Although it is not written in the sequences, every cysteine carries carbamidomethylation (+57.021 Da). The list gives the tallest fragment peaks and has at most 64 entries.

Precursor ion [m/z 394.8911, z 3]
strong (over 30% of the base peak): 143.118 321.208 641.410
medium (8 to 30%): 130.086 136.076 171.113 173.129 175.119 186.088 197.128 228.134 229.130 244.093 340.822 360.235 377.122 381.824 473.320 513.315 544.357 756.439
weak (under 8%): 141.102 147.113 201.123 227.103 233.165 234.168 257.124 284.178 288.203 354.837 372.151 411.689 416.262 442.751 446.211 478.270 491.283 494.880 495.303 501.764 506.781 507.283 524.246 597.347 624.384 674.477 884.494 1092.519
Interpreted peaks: 147.113 y1 +K, 360.235 y3 +GR, 473.320 y4 +I, 544.357 y5 +A, 641.410 y6 +P, 321.208 y6 2+, 756.439 y7 +D, 884.494 y9 +GA, 442.751 y9 2+, 478.270 y10 2+ +A, 506.781 y11 2+ +G, 171.113 b2 +GL, 228.134 b3 +G, 130.086 y1-NH3, 624.384 y6-NH3, 524.246 b7-H2O, 143.118 a2, 186.088 int GAG, 244.093 int GAD, 257.124 int GAGA, 495.303 int PAIGR, 507.283 y11 2+ isotope
First choice: GLGAGADPAIGRK
Confidence: almost certain
Competing matches: none close
Modifications: none
Formula: C50H87N17O16
Error: -0.2 ppm
Explained intensity: 67%
Bond coverage: 9 of 12
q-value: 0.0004
Measured neutral mass: 1181.651 Da

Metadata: Sample details: organism: Homo sapiens (ancient); material: dental calculus; extract: demineralized, SP3 protein extraction. The proteins underwent trypsin digestion. Data acquired on Q Exactive.